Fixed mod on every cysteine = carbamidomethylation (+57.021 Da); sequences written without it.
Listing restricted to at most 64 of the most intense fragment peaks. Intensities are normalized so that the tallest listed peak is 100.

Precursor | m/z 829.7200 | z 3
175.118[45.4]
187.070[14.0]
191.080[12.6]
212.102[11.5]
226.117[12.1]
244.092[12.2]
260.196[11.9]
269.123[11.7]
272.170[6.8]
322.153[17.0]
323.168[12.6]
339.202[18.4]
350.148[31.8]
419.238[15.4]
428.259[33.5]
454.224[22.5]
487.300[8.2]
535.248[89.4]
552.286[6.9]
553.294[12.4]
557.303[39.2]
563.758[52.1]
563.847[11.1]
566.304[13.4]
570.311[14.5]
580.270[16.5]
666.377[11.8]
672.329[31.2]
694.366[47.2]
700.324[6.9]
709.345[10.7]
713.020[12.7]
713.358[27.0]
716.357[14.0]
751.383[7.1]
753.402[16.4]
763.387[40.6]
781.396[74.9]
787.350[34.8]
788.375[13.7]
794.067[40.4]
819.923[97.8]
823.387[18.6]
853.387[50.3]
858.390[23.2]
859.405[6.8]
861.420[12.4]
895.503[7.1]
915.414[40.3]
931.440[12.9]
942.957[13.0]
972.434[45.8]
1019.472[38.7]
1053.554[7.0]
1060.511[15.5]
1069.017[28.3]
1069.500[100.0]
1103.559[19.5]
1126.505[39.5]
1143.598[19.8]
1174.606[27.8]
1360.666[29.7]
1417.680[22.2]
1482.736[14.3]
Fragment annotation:
175.118 → y1 +R
428.259 → y4 +GPV
557.303 → y5 +E
672.329 → y6 +D
787.350 → y7 +D
858.390 → y8 +A
915.414 → y9 +G
972.434 → y10 +G
1069.500 → y11 +P
535.248 → y11^2+
1126.505 → y12 +G
563.758 → y12^2+
853.387 → y19^2+
419.238 → b3 +RVY
566.304 → b4 +F
694.366 → b5 +Q
781.396 → b6 +S
1103.559 → b10
552.286 → b10^2+
1174.606 → b11 +A
1360.666 → b13 +GE
1417.680 → b14 +G
709.345 → b14^2+
763.387 → b6-H2O
861.420 → b7-NH3
753.402 → a6
823.387 → precursor-H2O^3+
187.070 → internal-GE
212.102 → internal-GPG
226.117 → internal-PGA
244.092 → internal-GEG
269.123 → internal-GPGG
323.168 → internal-PPGA
Candidates: {"RVYFQSPPGAAGEGPGGADDEGPVR picked at isotope +1": "90%"}
Chemical formula: C107H160N32O37 | Monoisotopic mass: 2485.1622 Da | Bonds covered: 16 of 24 | Organism: Homo sapiens

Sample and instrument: Source species: Homo sapiens. Experimental condition: material: glioblastoma cell line cells. Tandem mass spectra were obtained by HCD.